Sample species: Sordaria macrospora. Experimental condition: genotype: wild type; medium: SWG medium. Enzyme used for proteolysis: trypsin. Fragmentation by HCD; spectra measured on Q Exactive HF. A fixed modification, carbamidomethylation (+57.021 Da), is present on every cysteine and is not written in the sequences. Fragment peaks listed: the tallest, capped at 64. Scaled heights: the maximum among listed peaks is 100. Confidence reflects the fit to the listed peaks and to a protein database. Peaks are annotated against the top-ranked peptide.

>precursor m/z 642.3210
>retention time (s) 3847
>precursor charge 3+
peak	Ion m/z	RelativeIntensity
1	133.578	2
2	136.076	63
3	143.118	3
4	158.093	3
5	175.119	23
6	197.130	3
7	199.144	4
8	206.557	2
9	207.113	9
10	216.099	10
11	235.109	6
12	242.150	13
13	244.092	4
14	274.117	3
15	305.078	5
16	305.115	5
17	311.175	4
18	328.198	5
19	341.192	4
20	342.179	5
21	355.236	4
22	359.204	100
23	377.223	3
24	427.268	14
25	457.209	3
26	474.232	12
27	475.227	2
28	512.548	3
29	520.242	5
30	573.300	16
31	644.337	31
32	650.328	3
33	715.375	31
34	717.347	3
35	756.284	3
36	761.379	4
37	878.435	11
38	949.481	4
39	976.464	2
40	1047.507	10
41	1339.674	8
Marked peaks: 175.119 (y1), 359.204 (y3), 474.232 (y4), 573.300 (y5), 644.337 (y6), 715.375 (y7), 878.435 (y8), 949.481 (y9), 242.150 (b3), 520.242 (b5), 761.379 (b7), 1047.507 (b10), 158.093 (y1-NH3), 341.192 (y3-H2O), 342.179 (y3-NH3), 457.209 (y4-NH3), 207.113 (int(AY-CO)), 216.099 (int(SQ)), 235.109 (int(AY)), 244.092 (int(DQ)), 136.076 (immonium Y)
Hits: {"AGLYDQISQAYAAVDPSR": "firm"}
Mods: none | Elemental formula: C84H129N23O29 | Matched intensity: 82% | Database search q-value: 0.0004 | Protein match: GMP synthase [glutamine-hydrolyzing] (SMACR_09163, A0A8S8ZY63) | Protein's organism: Sordaria macrospora | Observed mass: 1923.941 Da | Order taken from the database: A1-L3, Y4-D5, Q6-I7, S8-Q9, P16-S17